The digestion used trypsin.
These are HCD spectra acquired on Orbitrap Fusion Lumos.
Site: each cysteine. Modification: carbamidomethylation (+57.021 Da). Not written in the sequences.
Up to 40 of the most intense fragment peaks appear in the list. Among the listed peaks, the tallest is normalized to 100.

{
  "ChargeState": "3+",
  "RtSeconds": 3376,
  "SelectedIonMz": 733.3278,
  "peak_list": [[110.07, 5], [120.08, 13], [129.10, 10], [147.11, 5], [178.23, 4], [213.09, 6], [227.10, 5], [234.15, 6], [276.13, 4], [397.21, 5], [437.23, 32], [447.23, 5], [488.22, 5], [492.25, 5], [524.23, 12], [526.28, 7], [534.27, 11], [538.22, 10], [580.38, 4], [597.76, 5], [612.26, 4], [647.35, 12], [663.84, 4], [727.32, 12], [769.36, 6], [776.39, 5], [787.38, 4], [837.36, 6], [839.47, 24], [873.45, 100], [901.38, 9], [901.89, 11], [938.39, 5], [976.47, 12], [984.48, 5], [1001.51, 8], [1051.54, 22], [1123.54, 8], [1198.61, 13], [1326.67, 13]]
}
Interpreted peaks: 147.11 [y1] | 234.15 [y2] | 397.21 [y3] | 976.47 [y8] | 1123.54 [y9] | 938.39 [b8] | 538.22 [b9++] | 901.38 [b15++] | 129.10 [y1-H2O] | 727.32 [p-H2O+++] | 110.07 [immonium H] | 120.08 [immonium F]
Ranking:
- GNSRFECSHFSSYLEYSK (prob. 0.90)
Modified residues: only the fixed ones | Mass error: +3.7 ppm | Bonds covered: 6 of 17 | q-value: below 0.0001
Probable second peptide in the scan: VGVKPVGSDPDFQPELSGAGSR, charge 3, m/z 733.71; its peaks: 447.23 [y5] | 534.27 [y6] | 580.38 [b6] | 647.35 [y7] | 776.39 [y8] | 839.47 [b9] | 873.45 [y9] | 1001.51 [y10] | 1051.54 [b11] | 1198.61 [b12] | 1326.67 [b13]